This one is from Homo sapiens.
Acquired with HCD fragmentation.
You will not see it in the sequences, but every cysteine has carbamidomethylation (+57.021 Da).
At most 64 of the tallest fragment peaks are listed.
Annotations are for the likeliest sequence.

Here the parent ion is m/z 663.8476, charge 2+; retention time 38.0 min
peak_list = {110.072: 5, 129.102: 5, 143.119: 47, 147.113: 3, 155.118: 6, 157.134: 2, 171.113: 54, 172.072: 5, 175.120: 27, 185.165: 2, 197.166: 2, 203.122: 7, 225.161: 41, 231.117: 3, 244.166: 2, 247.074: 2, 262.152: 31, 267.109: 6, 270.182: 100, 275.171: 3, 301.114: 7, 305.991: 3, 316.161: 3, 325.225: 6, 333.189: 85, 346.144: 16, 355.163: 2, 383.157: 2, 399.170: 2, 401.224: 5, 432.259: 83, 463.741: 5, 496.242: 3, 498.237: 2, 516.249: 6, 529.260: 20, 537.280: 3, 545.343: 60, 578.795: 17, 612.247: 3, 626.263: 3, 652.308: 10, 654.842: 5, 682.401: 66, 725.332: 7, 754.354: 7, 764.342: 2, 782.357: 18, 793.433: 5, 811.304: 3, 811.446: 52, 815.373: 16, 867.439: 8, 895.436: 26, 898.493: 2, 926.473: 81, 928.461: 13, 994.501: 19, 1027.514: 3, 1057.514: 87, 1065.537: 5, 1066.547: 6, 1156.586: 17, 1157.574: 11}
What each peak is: y1 175.120 | y2 262.152 | y3 333.189 | y4 432.259 | y5 545.343 | y6 682.401 | y7 811.446 | y8 926.473 | y8^2 463.741 | y9 1057.514 | y9^2 529.260 | y10 1156.586 | y10^2 578.795 | b2 171.113 | b3 270.182 | b4 401.224 | b5 516.249 | b7 782.357 | b8 895.436 | b9 994.501 | b10 1065.537 | y3-17 316.161 | y7-18 793.433 | b5-18 498.237 | b7-18 764.342 | a2 143.119 | a7 754.354 | a8 867.439 | parent-18^2 654.842 | int. VM-28 203.122 | int. VM 231.117 | int. MD 247.074 | int. EH 267.109 | int. VMD 346.144 | Imm-H 110.072 | b10 M+1 1066.547
Top candidate: GLVMDEHLVASR
Probability correct: 99%
PTMs: none | Mass error: +3.4 ppm | Matched intensity: 85% | Order not shown by the fragments: G1-L2